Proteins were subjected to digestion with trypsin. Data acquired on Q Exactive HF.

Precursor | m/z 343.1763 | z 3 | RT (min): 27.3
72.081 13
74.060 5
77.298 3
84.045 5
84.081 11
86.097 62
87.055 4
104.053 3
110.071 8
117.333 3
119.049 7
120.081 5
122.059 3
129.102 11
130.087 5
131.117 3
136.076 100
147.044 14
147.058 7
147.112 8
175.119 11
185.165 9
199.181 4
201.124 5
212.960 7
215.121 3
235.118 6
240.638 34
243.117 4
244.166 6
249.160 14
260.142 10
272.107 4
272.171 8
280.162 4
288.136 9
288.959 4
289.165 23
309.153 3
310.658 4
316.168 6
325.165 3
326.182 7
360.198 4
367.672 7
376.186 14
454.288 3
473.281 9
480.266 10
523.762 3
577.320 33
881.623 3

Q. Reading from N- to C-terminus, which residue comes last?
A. The residue is arginine (R).

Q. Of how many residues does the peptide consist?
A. It contains 8 residues.

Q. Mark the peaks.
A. 175.119: y1+, 272.171: y2+, 480.266: y4+, 240.638: y4++, 577.320: y5+, 289.165: y5++, 376.186: y6++, 326.182: y3-NH3+, 367.672: y6-NH3++, 249.160: a2+, 235.118: internal PH, 260.142: internal IC[Propionamide]-CO, 272.107: internal C[Propionamide]P, 288.136: internal IC[Propionamide], 86.097: immonium L/I, 110.071: immonium H, 136.076: immonium Y

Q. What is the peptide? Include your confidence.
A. {"YIC[Propionamide]PHAPR": 0.99}

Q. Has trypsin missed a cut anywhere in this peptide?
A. It has none.

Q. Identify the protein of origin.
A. palmitoyl-protein hydrolase (LYPLA2, A0AAA9S0E0), residues 54 to 61.

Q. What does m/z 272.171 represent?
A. What appears at m/z 272.171 is y2+, namely the last 2 residues (PR), charge 1+.